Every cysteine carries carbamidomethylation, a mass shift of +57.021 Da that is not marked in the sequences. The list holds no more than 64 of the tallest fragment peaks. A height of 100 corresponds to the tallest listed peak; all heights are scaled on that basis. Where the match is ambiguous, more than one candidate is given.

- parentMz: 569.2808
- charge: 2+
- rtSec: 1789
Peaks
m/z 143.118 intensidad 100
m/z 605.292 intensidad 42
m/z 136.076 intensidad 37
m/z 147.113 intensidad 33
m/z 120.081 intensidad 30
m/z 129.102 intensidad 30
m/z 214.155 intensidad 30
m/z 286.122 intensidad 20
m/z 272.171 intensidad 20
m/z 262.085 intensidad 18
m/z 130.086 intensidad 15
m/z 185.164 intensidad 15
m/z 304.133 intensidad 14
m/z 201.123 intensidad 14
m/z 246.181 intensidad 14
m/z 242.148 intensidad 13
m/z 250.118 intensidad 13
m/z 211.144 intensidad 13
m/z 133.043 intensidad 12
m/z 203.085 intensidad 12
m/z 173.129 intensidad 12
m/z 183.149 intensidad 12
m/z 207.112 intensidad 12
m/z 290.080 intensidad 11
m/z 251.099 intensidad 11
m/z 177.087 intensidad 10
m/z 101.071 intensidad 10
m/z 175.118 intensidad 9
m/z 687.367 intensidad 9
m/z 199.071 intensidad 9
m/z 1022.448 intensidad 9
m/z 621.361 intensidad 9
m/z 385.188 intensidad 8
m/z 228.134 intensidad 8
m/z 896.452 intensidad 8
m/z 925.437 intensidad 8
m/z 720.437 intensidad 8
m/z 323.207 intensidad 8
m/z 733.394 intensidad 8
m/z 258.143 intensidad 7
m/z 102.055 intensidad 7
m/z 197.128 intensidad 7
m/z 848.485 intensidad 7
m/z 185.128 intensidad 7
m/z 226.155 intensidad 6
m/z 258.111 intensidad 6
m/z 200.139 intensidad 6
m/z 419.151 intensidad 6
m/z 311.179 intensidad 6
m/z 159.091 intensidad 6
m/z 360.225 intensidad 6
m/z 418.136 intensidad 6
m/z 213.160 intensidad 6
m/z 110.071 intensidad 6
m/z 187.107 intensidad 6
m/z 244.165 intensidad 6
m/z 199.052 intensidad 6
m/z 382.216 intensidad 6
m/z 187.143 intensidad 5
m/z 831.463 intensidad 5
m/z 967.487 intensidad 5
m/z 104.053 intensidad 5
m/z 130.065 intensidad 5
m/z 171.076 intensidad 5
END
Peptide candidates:
#1 CEQVDFIVK, 0.90
Precursor error: -5.8 ppm
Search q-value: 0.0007
Labelled peaks:
- 101.071: imm Q
- 102.055: imm E
- 120.081: imm F
- 129.102: y1-H2O
- 130.086: y1-NH3
- 133.043: a1
- 147.113: y1
- 246.181: y2
- 262.085: a2
- 290.080: b2
- 311.179: y5++
- 360.225: FIV internal
- 418.136: b3
- 621.361: y5
- 720.437: y6
- 831.463: y7-NH3
- 848.485: y7

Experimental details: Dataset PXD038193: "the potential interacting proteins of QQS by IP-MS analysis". Organism(s): Arabidopsis thaliana. The sample: material: anthers; time: flower stage 12-15; genotype: QQS overexpression (35S:QQS-GFP); extract: anti-GFP immunoprecipitation. The proteins underwent trypsin digestion. Fragmentation was carried out by HCD, with LTQ as the instrument.